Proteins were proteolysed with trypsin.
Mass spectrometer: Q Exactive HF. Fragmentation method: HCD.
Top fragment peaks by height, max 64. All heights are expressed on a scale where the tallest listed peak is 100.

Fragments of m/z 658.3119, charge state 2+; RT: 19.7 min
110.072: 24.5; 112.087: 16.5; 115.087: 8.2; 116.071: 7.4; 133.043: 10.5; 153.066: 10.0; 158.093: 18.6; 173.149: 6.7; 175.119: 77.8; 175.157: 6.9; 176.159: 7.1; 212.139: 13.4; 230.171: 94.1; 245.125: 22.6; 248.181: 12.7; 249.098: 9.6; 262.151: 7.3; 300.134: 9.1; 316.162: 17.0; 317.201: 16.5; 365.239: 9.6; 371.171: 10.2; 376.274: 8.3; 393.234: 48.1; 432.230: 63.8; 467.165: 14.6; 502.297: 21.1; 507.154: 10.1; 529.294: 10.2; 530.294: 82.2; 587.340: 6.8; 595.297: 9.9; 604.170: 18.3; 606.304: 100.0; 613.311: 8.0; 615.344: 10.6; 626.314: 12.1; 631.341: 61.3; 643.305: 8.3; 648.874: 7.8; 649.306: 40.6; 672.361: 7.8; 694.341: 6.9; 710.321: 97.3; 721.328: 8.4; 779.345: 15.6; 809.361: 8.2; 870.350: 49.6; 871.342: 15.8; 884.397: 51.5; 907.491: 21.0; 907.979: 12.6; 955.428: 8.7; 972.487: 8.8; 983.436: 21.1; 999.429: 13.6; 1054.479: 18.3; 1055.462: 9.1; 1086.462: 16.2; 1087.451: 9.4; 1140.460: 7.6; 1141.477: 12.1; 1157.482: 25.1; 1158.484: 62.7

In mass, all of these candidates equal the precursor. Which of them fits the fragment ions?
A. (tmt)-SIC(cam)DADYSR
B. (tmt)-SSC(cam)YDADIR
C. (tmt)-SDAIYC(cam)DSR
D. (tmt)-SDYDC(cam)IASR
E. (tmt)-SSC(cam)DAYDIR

It is D, (tmt)-SDYDC(cam)IASR. Series b and y, matched ions: 5 for A, 3 for B, 7 for C, 13 for D and 3 for E.

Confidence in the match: 0.99
Peak assignments: y(1) = 175.119 | y(2) = 262.151 | y(5) = 606.304 | y(6) = 721.328 | y(7) = 884.397 | y(8) = 999.429 | b(1) = 317.201 | b(2) = 432.230 | b(3) = 595.297 | b(4) = 710.321 | b(5) = 870.350 | b(6) = 983.436 | b(7) = 1054.479 | y(1)-NH3 = 158.093 | y(2)-NH3 = 245.125 | y(3)-NH3 = 316.162 | precursor-H2O^2 = 649.306 | imm. R-NH3 = 112.087 | imm. C(cam) = 133.043 | tag ion = 230.171